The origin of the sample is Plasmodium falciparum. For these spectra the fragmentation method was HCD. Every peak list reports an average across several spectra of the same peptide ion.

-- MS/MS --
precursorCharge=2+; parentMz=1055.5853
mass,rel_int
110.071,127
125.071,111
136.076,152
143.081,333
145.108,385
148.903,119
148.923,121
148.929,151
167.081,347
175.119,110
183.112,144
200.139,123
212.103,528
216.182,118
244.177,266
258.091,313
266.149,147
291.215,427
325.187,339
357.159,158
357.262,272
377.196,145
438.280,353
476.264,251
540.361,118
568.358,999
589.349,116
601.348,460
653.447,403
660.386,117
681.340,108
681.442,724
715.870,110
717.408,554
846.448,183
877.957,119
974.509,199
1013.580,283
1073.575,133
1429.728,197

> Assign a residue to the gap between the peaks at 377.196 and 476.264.
Taking the difference yields 99.068, in agreement with valine (V), residue mass 99.068.

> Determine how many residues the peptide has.
A total of 18 residues.

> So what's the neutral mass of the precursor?
2109.156 Da, where the mass equals 2 times (m/z − 1.00728).

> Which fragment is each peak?
175.12 = y1; 377.20 = y3; 476.26 = y4; 589.35 = y5; 660.39 = y6; 717.41 = y7; 846.45 = y8; 974.51 = y9; 1073.58 = y10; 1429.73 = y13; 244.18 = b1; 357.26 = b2; 568.36 = b4; 681.44 = b5; 216.18 = a1; 540.36 = a4; 653.45 = a5; 212.10 = internal-PN; 258.09 = internal-PC[Carbamidomethyl]; 325.19 = internal-LPN; 357.16 = internal-PC[Carbamidomethyl]V; 681.34 = internal-PNLPC[Carbamidomethyl]V; 145.11 = cleaved tag

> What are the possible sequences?
[iTRAQ4plex]-VLPNLPC[Carbamidomethyl]VVQEGAIVMAR
Chance of being right: 99%

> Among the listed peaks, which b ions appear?
b1, b2, b4 and b5.

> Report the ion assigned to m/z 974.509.
You are looking at y9 at m/z 974.509, which corresponds to the last 9 residues (QEGAIVMAR), charge 1+.